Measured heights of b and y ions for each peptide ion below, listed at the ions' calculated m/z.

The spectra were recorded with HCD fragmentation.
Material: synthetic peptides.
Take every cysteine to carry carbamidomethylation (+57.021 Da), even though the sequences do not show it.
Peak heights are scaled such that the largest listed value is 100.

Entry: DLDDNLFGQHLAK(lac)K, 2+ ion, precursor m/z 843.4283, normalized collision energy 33
147.113=100 [y1+] 229.118=31 [b2+] 344.145=12 [b3+] 347.229=21 [y2+] 418.266=18 [y3+]
459.172=9 [b4+] 573.215=16 [b5+] 668.409=15 [y5+] 686.299=16 [b6+] 1000.557=31 [y8+]
1155.506=16 [b10+] 1227.684=13 [y10+] 1339.628=13 [b12+]

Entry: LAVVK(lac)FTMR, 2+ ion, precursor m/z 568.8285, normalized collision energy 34
175.119=23 [y1+] 185.128=69 [b2+] 284.197=27 [b3+] 306.159=6 [y2+] 377.699=6 [y5++]
407.207=15 [y3+] 427.234=8 [y6++] 554.276=56 [y4+] 754.392=100 [y5+] 853.460=100 [y6+]
952.528=64 [y7+] 1023.566=30 [y8+]

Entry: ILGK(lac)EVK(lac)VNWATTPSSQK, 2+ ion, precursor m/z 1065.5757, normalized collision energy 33
147.113=5 [y1+] 227.175=10 [b2+] 275.171=3 [y2+] 362.203=9 [y3+] 449.235=10 [y4+]
484.313=8 [b4+] 546.288=100 [y5+] 613.356=5 [b5+] 647.336=25 [y6+] 712.424=5 [b6+]
748.384=25 [y7+] 819.421=22 [y8+] 1005.500=18 [y9+] 1119.543=31 [y10+] 1218.611=25 [y11+]
1418.727=14 [y12+] 1517.796=9 [y13+] 1646.838=6 [y14+]

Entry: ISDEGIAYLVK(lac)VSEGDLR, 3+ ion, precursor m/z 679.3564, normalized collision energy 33
175.119=42 [y1+] 201.123=10 [b2+] 288.203=77 [y2+] 316.150=5 [b3+] 403.230=3 [y3+]
460.251=22 [y4+] 488.259=3 [y8++] 502.214=12 [b5+] 537.793=3 [y9++] 589.294=17 [y5+]
615.298=7 [b6+] 676.326=100 [y6+] 686.336=12 [b7+] 775.394=83 [y7+] 849.399=18 [b8+]
962.483=10 [b9+] 975.511=55 [y8+] 1061.551=7 [b10+] 1074.579=28 [y9+] 1187.663=8 [y10+]
1350.726=2 [y11+] 1421.763=5 [y12+]

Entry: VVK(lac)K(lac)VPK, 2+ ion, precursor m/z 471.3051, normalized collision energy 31
147.113=16 [y1+] 199.144=34 [b2+] 244.166=68 [y2+] 300.192=9 [b4++] 343.234=19 [y3+]
372.237=19 [y5++] 398.252=1 [b6++] 399.260=15 [b3+] 421.771=35 [y6++] 543.350=30 [y4+]
599.376=14 [b4+] 698.445=3 [b5+] 743.466=100 [y5+] 842.535=24 [y6+]

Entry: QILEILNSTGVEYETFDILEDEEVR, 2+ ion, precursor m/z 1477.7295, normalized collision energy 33
175.119=38 [y1+] 242.150=65 [b2+] 274.187=27 [y2+] 355.234=34 [b3+] 403.230=13 [y3+]
484.277=100 [b4+] 532.273=58 [y4+] 597.361=36 [b5+] 647.299=45 [y5+] 776.342=41 [y6+]
889.426=51 [y7+] 1002.510=60 [y8+] 1117.537=39 [y9+] 1264.606=28 [y10+] 1365.653=43 [y11+]
1494.696=27 [y12+] 1657.759=25 [y13+] 1786.802=45 [y14+] 1885.870=15 [y15+] 1942.892=20 [y16+]

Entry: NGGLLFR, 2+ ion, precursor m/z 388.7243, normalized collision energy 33
175.119=65 [y1+] 229.093=29 [b3+] 322.187=83 [y2+] 342.177=5 [b4+] 435.271=100 [y3+]
548.355=41 [y4+] 662.398=9 [y6+]

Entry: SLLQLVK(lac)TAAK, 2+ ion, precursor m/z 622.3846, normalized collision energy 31
147.113=35 [y1+] 201.123=100 [b2+] 218.150=12 [y2+] 289.187=17 [y3+] 295.679=3 [y5++]
314.207=21 [b3+] 345.213=5 [y6++] 390.235=42 [y4+] 401.755=6 [y7++] 442.266=19 [b4+]
522.327=2 [y9++] 590.351=25 [y5+] 689.419=65 [y6+] 802.503=52 [y7+] 930.562=52 [y8+]
1043.646=7 [y9+]

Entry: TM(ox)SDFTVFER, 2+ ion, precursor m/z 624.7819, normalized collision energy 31
175.119=53 [y1+] 249.090=37 [b2+] 304.162=4 [y2+] 326.177=8 [y5++] 336.122=7 [b3+]
451.230=29 [y3+] 550.298=14 [y4+] 651.346=18 [y5+] 798.414=24 [y6+] 913.441=29 [y7+]
1000.473=100 [y8+] 1147.509=1 [y9+]

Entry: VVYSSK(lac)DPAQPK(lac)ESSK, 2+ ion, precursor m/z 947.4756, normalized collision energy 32
147.113=2 [y1+] 199.144=8 [b2+] 234.145=5 [y2+] 321.177=2 [y3+] 362.207=2 [b3+]
449.239=2 [b4+] 510.256=1 [b9++] 536.271=2 [b5+] 650.336=1 [y5+] 679.844=1 [y11++]
736.388=2 [b6+] 747.388=34 [y6+] 851.415=3 [b7+] 875.447=3 [y7+] 946.484=2 [y8+]
948.467=100 [b8+] 1043.537=14 [y9+] 1158.564=3 [y10+] 1358.680=3 [y11+] 1445.712=2 [y12+]
1573.774=1 [b13+]

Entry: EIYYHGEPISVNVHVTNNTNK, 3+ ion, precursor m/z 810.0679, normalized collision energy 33
147.113=31 [y1+] 181.605=30 [y3++] 243.134=66 [b2+] 261.156=33 [y2+] 362.203=16 [y3+]
406.197=36 [b3+] 464.236=60 [y8++] 476.246=12 [y4+] 513.770=5 [y9++] 569.261=6 [b4+]
570.791=13 [y10++] 590.289=23 [y5+] 595.280=7 [b10++] 663.842=10 [y12++] 691.337=100 [y6+]
706.320=27 [b5+] 720.384=9 [y13++] 751.370=11 [b13++] 763.341=12 [b6+] 768.910=40 [y14++]
790.405=63 [y7+] 819.899=15 [b14++] 833.431=6 [y15++] 861.942=29 [y16++] 869.433=9 [b15++]
892.384=58 [b7+] 927.464=93 [y8+] 930.472=31 [y17++] 1012.003=10 [y18++] 1026.533=15 [y9+]
1084.524=16 [b19++] 1102.520=17 [b9+] 1140.576=26 [y10+] 1189.552=23 [b10+] 1239.644=14 [y11+]
1288.621=13 [b11+] 1326.676=27 [y12+] 1402.664=23 [b12+] 1501.732=28 [b13+] 1536.813=18 [y14+]